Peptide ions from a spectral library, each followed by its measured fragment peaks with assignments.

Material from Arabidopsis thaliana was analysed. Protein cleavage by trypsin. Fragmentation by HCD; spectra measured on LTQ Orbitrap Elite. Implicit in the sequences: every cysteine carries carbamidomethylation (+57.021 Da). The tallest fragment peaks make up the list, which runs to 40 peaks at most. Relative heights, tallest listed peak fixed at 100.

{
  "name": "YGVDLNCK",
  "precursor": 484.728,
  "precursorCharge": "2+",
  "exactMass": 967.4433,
  "m_z": [110.0711, 119.0491, 120.0807, 129.1022, 130.0861, 132.0767, 133.0431, 136.0757, 147.0442, 147.1130, 148.0757, 157.0973, 160.0794, 173.1287, 175.1191, 193.0975, 201.1237, 215.1030, 218.1502, 221.0922, 228.1352, 229.1181, 235.1444, 272.1248, 275.0800, 289.1314, 290.1170, 299.1393, 307.1436, 343.1648, 404.1590, 421.1863, 466.2538, 534.2698, 537.2897, 632.2693, 649.2970, 705.4119, 748.3644, 805.3879],
  "I": [4, 5, 7, 10, 3, 2, 3, 100, 3, 6, 4, 3, 2, 6, 7, 7, 7, 2, 2, 13, 2, 3, 5, 6, 4, 3, 2, 3, 23, 3, 6, 12, 3, 7, 4, 2, 9, 2, 2, 7],
  "ion": ["", "", "", "y1-H2O", "y1-NH3", "", "immonium C(cam)", "immonium Y", "", "y1", "", "internal GV", "", "", "", "a2", "internal DL-CO", "internal VD", "", "b2", "internal LN", "internal DL", "", "internal GVD", "internal NC", "y2-H2O", "y2-NH3", "", "y2", "", "y3-NH3", "y3", "", "y4", "", "y5-NH3", "y5", "", "y6", "y7"]
}
Match confidence: firm

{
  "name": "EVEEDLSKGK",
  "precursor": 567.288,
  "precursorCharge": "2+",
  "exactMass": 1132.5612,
  "m_z": [102.0549, 110.0716, 129.1024, 130.0500, 130.0862, 147.1128, 156.1024, 159.0923, 175.1192, 183.1132, 186.1236, 201.1238, 204.1350, 211.1082, 213.0868, 216.1345, 229.1186, 241.0824, 245.0778, 259.0934, 314.2190, 332.2281, 340.1501, 356.1100, 358.1621, 374.1192, 401.2527, 415.3062, 419.2626, 444.2276, 469.1938, 532.3470, 629.3613, 647.3740, 758.4022, 776.4199, 777.4130, 887.4477, 905.4586, 958.9174],
  "I": [27, 5, 42, 4, 6, 8, 5, 5, 6, 73, 5, 100, 22, 20, 5, 32, 16, 14, 3, 8, 4, 14, 8, 12, 4, 10, 6, 3, 25, 8, 4, 16, 4, 17, 7, 20, 4, 8, 19, 4],
  "ion": ["a1", "", "y1-H2O", "", "y1-NH3", "y1", "", "", "", "", "y2-H2O", "a2", "y2", "b2-H2O", "", "internal SK", "b2", "internal EE-H2O", "internal ED", "internal EE", "y3-H2O", "y3", "b3-H2O", "internal EED-H2O", "b3", "internal EED", "y4-H2O", "", "y4", "y8-H2O^2+", "b4-H2O", "y5", "y6-H2O", "y6", "y7-H2O", "y7", "", "y8-H2O", "y8", ""]
}
Match confidence: firm

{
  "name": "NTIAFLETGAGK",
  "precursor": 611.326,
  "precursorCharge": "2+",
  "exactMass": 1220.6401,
  "m_z": [120.0808, 129.0661, 129.1023, 143.0816, 147.1133, 171.0766, 186.1237, 187.1444, 188.1033, 191.1180, 198.0878, 204.1348, 215.1395, 216.0982, 219.1133, 221.0848, 233.1652, 239.0950, 243.1346, 261.1602, 275.1717, 283.1767, 284.1586, 285.0105, 286.0101, 299.0615, 311.1718, 329.1821, 332.1943, 355.0703, 356.0705, 415.2300, 433.2412, 472.2442, 544.2716, 562.2831, 675.3686, 822.4332, 893.4760, 1006.5640],
  "I": [22, 15, 19, 38, 12, 40, 14, 21, 86, 12, 87, 41, 12, 100, 25, 13, 15, 13, 14, 11, 26, 24, 10, 22, 15, 10, 37, 21, 82, 30, 45, 12, 80, 11, 21, 48, 40, 36, 48, 12],
  "ion": ["immonium F", "internal GA", "y1-H2O", "", "y1", "", "y2-H2O", "internal TI-CO", "a2", "internal AF-CO", "b2-H2O", "y2", "internal TI", "b2", "internal AF", "", "internal FL-CO", "", "internal LE", "internal FL", "y3", "", "", "", "", "", "b3-H2O", "b3", "y4", "", "", "y5-H2O", "y5", "", "y6-H2O", "y6", "y7", "y8", "y9", "y10"]
}
Match confidence: firm